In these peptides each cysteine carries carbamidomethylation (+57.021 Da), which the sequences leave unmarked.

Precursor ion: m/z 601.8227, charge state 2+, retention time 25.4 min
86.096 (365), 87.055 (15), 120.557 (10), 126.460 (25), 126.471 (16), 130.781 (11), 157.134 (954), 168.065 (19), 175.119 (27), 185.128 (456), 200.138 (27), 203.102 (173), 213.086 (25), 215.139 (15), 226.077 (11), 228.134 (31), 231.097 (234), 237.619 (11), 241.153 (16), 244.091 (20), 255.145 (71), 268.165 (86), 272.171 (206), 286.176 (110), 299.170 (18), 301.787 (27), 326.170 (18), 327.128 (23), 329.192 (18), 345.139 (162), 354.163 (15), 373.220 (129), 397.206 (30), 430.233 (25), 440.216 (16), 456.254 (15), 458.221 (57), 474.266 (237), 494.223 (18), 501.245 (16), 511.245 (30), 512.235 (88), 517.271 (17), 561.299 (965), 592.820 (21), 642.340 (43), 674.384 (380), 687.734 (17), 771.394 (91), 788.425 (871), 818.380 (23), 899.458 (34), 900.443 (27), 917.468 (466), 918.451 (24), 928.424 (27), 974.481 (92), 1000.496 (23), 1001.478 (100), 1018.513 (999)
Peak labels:
1018.513 y9
561.299 y5
157.134 a2
788.425 y7
917.468 y8
185.128 b2
674.384 y6
86.096 imm. L/I
474.266 y4
231.097 int. TE
272.171 y2
203.102 int. TT
345.139 int. TEN
373.220 y3
286.176 b3
771.394 y7-NH3
512.235 b5-NH3
268.165 b3-H2O
255.145 y2-NH3
458.221 int. ITEN
642.340 b6
899.458 y8-H2O
228.134 int. NL
397.206 b4-H2O
511.245 b5-H2O
175.119 y1
900.443 y8-NH3
200.138 int. NL-CO
213.086 int. TE-H2O
327.128 int. TEN-H2O
1000.496 y9-H2O
592.820 parent-H2O(2+)
244.091 int. EN
501.245 y9-NH3(2+)
215.139 int. IT
456.254 y4-H2O
87.055 imm. N
Match: AITENLSTTPR, probability 99%
Calculated mass: 1201.6303 Da | Precursor mass error: +0.5 ppm | Intensity explained: 93% | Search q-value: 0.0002 | Protein match: Glucan 1,3-beta-glucosidase (SMACR_08936, A0A8S8ZNZ9) | Measured neutral mass: 1201.631 Da | Peptide ends: one end was not made by the enzyme | Order not shown by the fragments: A1-I2

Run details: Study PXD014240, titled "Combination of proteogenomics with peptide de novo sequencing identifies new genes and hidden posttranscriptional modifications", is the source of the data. Taxonomy: Sordaria macrospora. Conditions of this sample: strain: R19027 (wild type); genotype: wild type; genome: PRJNA391581; material: mycelium; time: 7 days; medium: BMM liquid medium; method: trypsin digestion, pH 8. enzyme=trypsin.